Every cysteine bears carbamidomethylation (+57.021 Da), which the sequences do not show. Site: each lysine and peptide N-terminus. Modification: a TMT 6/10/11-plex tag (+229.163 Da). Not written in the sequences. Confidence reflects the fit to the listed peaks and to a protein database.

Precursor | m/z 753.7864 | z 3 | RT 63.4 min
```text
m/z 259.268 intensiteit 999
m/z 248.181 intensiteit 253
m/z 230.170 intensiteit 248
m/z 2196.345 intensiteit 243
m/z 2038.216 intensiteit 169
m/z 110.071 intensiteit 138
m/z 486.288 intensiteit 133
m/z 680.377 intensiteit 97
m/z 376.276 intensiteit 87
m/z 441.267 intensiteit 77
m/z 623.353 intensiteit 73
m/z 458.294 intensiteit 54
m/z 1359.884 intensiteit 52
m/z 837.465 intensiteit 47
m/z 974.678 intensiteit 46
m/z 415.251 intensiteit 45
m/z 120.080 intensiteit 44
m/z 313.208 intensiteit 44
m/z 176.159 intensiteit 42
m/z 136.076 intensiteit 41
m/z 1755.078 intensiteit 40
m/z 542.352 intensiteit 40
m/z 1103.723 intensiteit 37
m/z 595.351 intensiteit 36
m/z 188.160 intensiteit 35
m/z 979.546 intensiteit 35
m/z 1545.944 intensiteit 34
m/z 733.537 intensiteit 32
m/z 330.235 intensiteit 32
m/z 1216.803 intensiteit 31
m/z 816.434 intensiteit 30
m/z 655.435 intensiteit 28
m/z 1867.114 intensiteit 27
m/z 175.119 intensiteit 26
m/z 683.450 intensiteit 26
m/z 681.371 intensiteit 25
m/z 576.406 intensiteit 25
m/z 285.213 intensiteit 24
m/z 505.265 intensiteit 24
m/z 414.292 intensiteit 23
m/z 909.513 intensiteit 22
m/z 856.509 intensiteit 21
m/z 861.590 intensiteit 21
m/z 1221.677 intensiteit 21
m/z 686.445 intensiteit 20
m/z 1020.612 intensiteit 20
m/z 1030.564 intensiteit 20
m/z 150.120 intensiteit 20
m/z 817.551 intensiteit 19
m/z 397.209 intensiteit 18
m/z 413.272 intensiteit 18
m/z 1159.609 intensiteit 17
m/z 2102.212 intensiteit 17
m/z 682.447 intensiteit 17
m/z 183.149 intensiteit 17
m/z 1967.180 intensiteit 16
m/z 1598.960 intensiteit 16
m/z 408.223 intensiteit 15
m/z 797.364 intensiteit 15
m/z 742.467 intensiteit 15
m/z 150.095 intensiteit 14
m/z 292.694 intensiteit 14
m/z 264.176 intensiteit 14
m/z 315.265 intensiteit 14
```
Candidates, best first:
1. M(ox)QPLADAAIELQKK 90%
PTMs: oxidation on M1; Formula: C92[13C]12H178N21[15N]3O28S; Monoisotopic mass: 2258.3277 Da; Error: +4.3 ppm; Intensity explained: 19%; Bonds covered: 7 of 13; From protein: Valine--tRNA ligase (valS, Q05873); Residues the ladder does not order: M1-Q2, P3-A8
Peak assignments: 376.28 (y1), 733.54 (y2), 861.59 (y3), 974.68 (y4), 1103.72 (y5), 1216.80 (y6), 1755.08 (y12), 505.27 (b2), 441.27 (b2-CH4SO), 837.47 (b6-CH4SO), 979.55 (b8-CH4SO), 1221.68 (b10-CH4SO), 230.17 (intact tag)

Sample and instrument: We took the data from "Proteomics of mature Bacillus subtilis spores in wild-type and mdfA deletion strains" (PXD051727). The sample analysed here came from Bacillus subtilis PY79. Recorded for this sample: strain: PY79; material: mature spores; extract: high pH reversed-phase peptide fraction; fraction: 5. The peptides come from proteins digested with trypsin. The experiment used Orbitrap Fusion as its mass spectrometer.